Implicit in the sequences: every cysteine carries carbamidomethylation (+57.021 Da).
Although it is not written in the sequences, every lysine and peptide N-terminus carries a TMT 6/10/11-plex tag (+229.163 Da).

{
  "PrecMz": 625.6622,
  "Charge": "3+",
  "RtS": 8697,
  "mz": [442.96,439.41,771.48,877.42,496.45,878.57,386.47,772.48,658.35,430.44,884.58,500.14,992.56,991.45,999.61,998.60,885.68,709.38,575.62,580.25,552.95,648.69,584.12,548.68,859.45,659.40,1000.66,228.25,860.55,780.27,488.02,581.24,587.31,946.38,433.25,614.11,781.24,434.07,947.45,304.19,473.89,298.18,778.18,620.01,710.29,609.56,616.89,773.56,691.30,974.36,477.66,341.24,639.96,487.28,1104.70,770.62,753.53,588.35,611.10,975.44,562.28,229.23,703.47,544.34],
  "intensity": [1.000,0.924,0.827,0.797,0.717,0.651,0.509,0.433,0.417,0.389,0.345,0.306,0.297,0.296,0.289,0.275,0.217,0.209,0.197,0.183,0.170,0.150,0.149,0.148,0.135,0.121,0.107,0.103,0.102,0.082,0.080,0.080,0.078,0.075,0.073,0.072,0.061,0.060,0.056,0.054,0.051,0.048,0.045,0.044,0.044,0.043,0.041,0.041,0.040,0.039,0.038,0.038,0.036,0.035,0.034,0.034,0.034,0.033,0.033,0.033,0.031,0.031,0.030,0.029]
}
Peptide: DLEALLNPAEFEER
Estimated confidence: almost certain
Mods: only the fixed ones; Theoretical neutral mass: 1873.9624 Da; Share of listed intensity explained: 77%; Protein: X-ray repair cross-complementing protein 5 (PAPYR_2269, A0ABQ8UV38); Position in protein: 129-142; Protein's organism: Paratrimastix pyriformis; Neutral mass: 1873.965 Da
Annotated peaks: 442.96 [b6++], 439.41 [y7++], 771.48 [b5], 877.42 [y7], 496.45 [y8++], 386.47 [b5++], 772.48 [b5 13C], 658.35 [b4], 430.44 [a2 or y7-H2O++], 884.58 [b6], 500.14 [b7++], 991.45 [y8], 998.60 [b7], 885.68 [b6 13C], 709.38 [y5], 580.25 [y4], 552.95 [y9++], 648.69 [b10++], 584.12 [b9++], 548.68 [b8++], 859.45 [y7-H2O], 659.40 [b4 13C], 780.27 [y6], 581.24 [y4 13C], 587.31 [b3], 433.25 [y3], 304.19 [y2], 710.29 [y5 13C], 609.56 [y10++], 691.30 [y5-H2O], 487.28 [y8-H2O++], 1104.70 [y9], 753.53 [b5-H2O], 588.35 [b3 13C], 562.28 [y4-H2O]

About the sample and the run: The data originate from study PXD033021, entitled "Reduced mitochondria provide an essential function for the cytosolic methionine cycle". The sample material stems from Paratrimastix pyriformis. Conditions of this sample: material: cells; tmt channels: differential centrifugation subcellular fractions (LOPIT). Proteolytic enzyme: trypsin. For these measurements the instrument was Orbitrap Fusion and fragmentation was done by CID. The fragment scans are low resolution (about ±0.5 m/z).